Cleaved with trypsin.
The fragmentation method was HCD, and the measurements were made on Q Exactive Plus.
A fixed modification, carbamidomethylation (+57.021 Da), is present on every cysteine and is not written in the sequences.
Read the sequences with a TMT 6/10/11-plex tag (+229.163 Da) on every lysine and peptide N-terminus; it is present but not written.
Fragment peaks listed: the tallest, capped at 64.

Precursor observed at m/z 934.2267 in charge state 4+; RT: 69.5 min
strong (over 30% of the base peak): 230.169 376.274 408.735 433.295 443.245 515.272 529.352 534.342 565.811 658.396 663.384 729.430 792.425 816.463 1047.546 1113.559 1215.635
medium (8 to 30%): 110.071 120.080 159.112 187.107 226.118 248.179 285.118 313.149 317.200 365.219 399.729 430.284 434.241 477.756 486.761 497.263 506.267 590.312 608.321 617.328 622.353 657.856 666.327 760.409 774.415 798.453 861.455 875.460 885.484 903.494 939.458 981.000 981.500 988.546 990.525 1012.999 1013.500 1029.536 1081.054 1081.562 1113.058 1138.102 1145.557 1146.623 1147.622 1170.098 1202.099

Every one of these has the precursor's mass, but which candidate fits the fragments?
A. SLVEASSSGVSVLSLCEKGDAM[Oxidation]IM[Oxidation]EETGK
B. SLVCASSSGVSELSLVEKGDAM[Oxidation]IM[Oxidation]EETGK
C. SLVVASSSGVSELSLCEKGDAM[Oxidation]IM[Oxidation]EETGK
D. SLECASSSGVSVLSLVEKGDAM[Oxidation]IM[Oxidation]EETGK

Result: A, SLVEASSSGVSVLSLCEKGDAM[Oxidation]IM[Oxidation]EETGK. The b and y ions that match come to 16 for A, 11 for B, 10 for C and 9 for D.

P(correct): 99%
Peak assignments: 376.274 y1+, 433.295 y2+, 534.342 y3+, 663.384 y4+, 792.425 y5+, 939.458 y6+, 317.200 b1+, 430.284 b2+, 529.352 b3+, 658.396 b4+, 729.430 b5+, 816.463 b6+, 903.494 b7+, 990.525 b8+, 1047.546 b9+, 1146.623 b10+, 774.415 y5-H2O+, 875.460 y6-CH4SO+, 988.546 y7-CH4SO+, 798.453 b6-H2O+, 885.484 b7-H2O+, 1029.536 b9-H2O+, 1215.635 b11-H2O+, 1138.102 b18-NH3++, 159.112 int. VS-CO, 187.107 int. VS, 230.169 whole tag, 1147.622 b10+ isotope